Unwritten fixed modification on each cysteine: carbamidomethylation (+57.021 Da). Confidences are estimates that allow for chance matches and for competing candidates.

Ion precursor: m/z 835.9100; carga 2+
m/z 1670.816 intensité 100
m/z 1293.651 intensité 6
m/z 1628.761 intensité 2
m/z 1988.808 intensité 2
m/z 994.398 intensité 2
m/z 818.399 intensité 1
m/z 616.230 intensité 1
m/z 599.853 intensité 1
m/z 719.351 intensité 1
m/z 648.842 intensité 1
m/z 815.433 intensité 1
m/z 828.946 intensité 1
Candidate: YVDSEGHLYTVPIR + a sodium ion in place of a proton (+21.982 Da) (site open) (40%) / something else (60%)
Neutral mass: 1669.805 Da
Labelled peaks: 616.230 b5, 1293.651 y11, 1670.816 p

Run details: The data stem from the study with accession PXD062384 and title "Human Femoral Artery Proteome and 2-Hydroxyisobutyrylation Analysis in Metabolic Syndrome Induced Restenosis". The biological source of the sample is Homo sapiens. The digestion used trypsin. The mass spectrometer was timsTOF Pro. Where isotope peaks gave a fragment's charge, it was converted to its singly charged m/z.